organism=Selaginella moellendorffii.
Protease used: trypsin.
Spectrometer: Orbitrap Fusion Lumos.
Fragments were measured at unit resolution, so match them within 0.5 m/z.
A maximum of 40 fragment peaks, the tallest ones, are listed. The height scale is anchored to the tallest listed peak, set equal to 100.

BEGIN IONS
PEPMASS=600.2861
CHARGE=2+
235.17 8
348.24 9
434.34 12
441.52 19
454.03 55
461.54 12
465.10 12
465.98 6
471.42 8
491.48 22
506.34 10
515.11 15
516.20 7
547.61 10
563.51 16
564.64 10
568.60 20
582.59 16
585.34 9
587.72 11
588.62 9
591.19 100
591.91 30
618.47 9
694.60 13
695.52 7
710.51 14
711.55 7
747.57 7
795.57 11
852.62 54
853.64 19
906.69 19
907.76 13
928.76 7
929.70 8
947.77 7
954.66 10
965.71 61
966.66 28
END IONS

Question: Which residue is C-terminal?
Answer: K, lysine.

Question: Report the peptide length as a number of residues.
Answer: 11 amino acid residues.

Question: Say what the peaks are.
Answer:
y_5	547.61
y_6	694.60
y_7	795.57
y_8	852.62
y_9	965.71
b_2	235.17
b_3	348.24
b_5	506.34
b_9	954.66
y_9-H2O	947.77
precursor-H2O^2+	591.19
y_6 isotope	695.52
y_8 isotope	853.64
y_9 isotope	966.66

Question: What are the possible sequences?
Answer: SM(ox)LGTFDADVK, probability 99%

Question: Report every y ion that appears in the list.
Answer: y5, y6, y7, y8 and y9.

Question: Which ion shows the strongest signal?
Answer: For m/z 591.19, the assignment is precursor-H2O^2+: the whole peptide after loss of water.